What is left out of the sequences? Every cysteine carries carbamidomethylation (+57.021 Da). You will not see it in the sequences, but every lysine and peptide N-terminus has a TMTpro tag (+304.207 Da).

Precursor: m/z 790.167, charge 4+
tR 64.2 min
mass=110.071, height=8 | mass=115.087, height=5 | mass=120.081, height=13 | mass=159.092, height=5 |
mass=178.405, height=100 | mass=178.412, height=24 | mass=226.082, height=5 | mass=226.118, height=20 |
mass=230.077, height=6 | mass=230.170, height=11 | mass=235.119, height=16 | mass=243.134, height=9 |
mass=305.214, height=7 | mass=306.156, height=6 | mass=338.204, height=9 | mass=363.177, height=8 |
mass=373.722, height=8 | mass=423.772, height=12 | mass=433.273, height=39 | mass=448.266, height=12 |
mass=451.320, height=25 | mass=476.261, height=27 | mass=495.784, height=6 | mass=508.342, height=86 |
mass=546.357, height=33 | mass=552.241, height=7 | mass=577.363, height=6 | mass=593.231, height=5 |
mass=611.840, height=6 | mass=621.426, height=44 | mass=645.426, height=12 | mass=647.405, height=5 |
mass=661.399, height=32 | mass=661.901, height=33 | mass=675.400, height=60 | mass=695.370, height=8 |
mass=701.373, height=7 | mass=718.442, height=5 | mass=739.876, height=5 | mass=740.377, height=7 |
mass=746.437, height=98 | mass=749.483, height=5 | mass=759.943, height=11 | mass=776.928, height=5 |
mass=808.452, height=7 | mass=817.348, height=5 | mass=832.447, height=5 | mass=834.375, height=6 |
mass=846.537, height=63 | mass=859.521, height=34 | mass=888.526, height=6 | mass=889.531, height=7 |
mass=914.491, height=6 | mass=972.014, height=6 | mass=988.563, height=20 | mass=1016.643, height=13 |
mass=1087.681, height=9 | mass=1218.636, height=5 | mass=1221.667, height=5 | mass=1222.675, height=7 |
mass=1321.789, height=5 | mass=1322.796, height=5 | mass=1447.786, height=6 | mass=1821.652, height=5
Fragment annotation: y1 (451.32), y2 (508.34), y3 (621.43), y4 (749.48), y5 (846.54), y5^2 (423.77), y7 (1016.64), y8 (1087.68), y10 (1321.79), y10^2 (661.40), b1 (433.27), b2 (546.36), b3 (675.40), b4 (746.44), b5 (859.52), b6 (988.56), a3 (647.41), a4 (718.44), internal PQ (226.12), internal ND (230.08), internal PH (235.12), internal LE (243.13), internal PHA (306.16), internal PHAG (363.18), internal PHAGL (476.26), Imm-H (110.07), Imm-F (120.08), intact tag (305.21), y10^2 M+1 (661.90), y10 M+1 (1322.80)
Assignment: QLEALENDNFQDDPHAGLPQLGK (confidence 0.99)
Chemical formula: C126[13C]14H219N33[15N]4O45; Calculated monoisotopic mass: 3156.6337 Da; Cleavages seen: 14 of 22; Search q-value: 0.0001; Protein match: Zinc finger HIT domain-containing protein 1 (ZNHIT1, O43257); Protein positions: 31-53; Stretches of unproven order: N7-D13, P14-H15, G17-L18

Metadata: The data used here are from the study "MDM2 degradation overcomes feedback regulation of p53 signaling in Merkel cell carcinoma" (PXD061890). The sample was taken from Homo sapiens. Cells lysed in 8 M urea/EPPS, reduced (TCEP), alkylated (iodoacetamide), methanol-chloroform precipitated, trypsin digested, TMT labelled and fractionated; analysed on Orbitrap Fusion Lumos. The peptides come from proteins digested with trypsin. MS2 spectra: HCD, acquired on Orbitrap Fusion Lumos.